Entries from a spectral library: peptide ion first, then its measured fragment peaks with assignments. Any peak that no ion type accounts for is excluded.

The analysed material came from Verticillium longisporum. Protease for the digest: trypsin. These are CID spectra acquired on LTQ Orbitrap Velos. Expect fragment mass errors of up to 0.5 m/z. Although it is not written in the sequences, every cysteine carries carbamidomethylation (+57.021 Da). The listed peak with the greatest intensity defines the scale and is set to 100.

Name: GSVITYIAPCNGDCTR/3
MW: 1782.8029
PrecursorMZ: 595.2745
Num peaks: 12
357.21 3 b(4)
458.24 3 b(5)
490.24 15 y(8)++
525.66 100 y(9)++
551.13 6 y(4)
582.32 24 y(10)++
714.16 9 y(12)++
716.24 9 b(7)-H2O
722.27 3 y(6)
734.35 30 b(7)
805.29 10 b(8) or b(15)++
979.25 3 y(8)
ID confidence: 99%

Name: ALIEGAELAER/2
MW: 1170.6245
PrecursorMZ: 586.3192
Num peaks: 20
185.11 5 b(2)
298.08 5 b(3)
304.30 32 y(2)
375.20 65 y(3)
399.23 6 a(4)
427.21 17 b(4)
484.29 6 b(5)
488.37 32 y(4)
494.33 68 y(9)++
555.20 21 b(6)
577.52 19 p-H2O++
617.55 33 y(5)
666.35 5 b(7)-H2O
688.47 20 y(6)
745.49 100 y(7)
797.50 27 b(8)
856.57 5 y(8)-H2O
868.29 36 b(9)
874.50 87 y(8)
987.55 33 y(9)
ID confidence: 99%